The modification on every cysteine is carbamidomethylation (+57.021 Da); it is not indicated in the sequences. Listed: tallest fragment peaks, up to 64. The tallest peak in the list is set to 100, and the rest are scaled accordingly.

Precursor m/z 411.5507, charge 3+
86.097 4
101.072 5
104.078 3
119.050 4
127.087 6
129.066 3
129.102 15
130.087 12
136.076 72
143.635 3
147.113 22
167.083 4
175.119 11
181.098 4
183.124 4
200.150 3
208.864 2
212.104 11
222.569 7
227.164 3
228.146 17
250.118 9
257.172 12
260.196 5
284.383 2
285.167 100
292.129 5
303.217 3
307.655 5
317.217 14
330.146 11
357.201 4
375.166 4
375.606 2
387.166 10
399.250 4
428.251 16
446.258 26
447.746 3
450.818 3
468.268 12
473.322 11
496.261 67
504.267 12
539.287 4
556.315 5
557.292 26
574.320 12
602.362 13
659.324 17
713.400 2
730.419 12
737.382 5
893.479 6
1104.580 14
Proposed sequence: RAGPNYQEGLK
Assignment confidence: very high
Elemental formula: C53H85N17O17 | Precursor mass error: -0.5 ppm | Matched intensity: 72% | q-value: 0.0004 | Stretches of unproven order: R1-A2, P4-N5
Peak labels: 86.097 -> immonium L/I; 101.072 -> immonium Q; 129.066 -> int(AG); 129.102 -> y1-H2O; 130.087 -> y1-NH3; 136.076 -> immonium Y; 147.113 -> y1; 200.150 -> a2; 212.104 -> int(PN); 228.146 -> b2; 257.172 -> a3; 260.196 -> y2; 285.167 -> b3; 292.129 -> int(YQ); 317.217 -> y3; 375.166 -> int(PNY); 428.251 -> y4-H2O; 446.258 -> y4; 468.268 -> a5; 496.261 -> b5; 557.292 -> y5-NH3; 574.320 -> y5; 659.324 -> b6; 737.382 -> y6

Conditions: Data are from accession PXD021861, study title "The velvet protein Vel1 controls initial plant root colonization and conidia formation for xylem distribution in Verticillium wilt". Taxon: Verticillium dahliae JR2. The sample: strain: JR2; material: mycelium; medium: potato dextrose medium; time: 72 h growth; extract: GFP-Trap affinity pull-down. The digest was prepared with trypsin. Instrument | Q Exactive HF. Charge deconvolution was applied to those fragments whose charge was readable.